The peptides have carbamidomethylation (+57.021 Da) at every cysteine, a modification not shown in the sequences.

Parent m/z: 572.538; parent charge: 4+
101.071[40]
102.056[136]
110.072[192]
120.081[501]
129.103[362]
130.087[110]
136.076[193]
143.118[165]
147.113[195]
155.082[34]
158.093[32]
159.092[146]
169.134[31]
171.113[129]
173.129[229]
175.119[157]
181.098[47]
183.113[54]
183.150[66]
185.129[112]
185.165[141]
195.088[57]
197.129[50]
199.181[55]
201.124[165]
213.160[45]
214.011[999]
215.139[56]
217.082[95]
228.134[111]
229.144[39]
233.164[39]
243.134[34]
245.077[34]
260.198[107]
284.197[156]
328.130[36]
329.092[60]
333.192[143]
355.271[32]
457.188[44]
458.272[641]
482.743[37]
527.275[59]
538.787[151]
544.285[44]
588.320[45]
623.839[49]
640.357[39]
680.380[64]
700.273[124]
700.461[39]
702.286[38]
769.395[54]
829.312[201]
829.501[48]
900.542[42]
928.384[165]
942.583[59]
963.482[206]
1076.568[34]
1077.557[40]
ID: [Gln->pyro-Glu]-QGCKNEEVLAVLGHELGHWK (0.99)
Explained intensity: 37% | Backbone bonds with an ion: 14 of 19 | Measured neutral mass: 2286.123 Da
Ion assignments: y1-H2O at 129.103; y8 at 963.482; b7 at 829.312; y1 at 147.113; immonium H at 110.072; b8 at 928.384; VLA internal at 284.197; y9^2 at 538.787; immonium W at 159.092; y2 at 333.192; immonium E at 102.056; b6 at 700.273; y1-NH3 at 130.087; y12^2 at 680.380; b3 at 329.092; y4 at 527.275; y6 at 769.395; y11^2 at 623.839; y10^2 at 588.320; b4 at 457.188; immonium Q at 101.071; y5 at 640.357; y9 at 1076.568

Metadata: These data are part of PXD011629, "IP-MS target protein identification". Cleaved with trypsin. Ion dissociation was performed by HCD.